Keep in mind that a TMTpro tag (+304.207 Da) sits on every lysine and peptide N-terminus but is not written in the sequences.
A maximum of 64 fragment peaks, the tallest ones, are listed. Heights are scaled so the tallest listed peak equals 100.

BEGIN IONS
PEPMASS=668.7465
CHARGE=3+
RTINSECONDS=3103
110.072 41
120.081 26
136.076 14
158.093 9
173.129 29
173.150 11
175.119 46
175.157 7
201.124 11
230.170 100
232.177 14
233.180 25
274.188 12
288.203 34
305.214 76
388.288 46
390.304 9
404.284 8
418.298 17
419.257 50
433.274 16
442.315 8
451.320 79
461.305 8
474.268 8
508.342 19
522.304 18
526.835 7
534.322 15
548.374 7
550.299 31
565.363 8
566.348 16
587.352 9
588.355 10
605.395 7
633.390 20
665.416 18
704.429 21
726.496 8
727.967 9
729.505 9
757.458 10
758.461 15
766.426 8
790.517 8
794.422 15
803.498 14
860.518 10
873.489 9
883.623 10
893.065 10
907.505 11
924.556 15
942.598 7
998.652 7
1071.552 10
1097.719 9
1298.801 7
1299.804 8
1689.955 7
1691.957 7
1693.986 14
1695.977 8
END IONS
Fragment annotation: 451.320 y1; 566.348 y2; 665.416 y3; 1097.719 y4; 727.967 y7++; 419.257 b1; 550.299 b2; 794.422 b4; 907.505 b5; 522.304 a2; 766.426 a4; 790.517 int. PFLK; 120.081 imm. F; 305.214 tag ion
Peptide: NMPFLKVDK
Confidence: confident
Modified residues: only the fixed ones
Elemental formula: C74[13C]21H157N15[15N]6O22S
Intensity explained: 32%
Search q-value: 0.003
Protein's organism: Mus musculus
Order taken from the database: P3-F4

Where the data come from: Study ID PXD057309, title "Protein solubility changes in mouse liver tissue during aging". Species: Mus musculus. Experimental condition: run type: fraction series; material: liver; fraction: 15. Digestion of the proteins employed trypsin. Measured on Orbitrap Exploris 480 (HCD).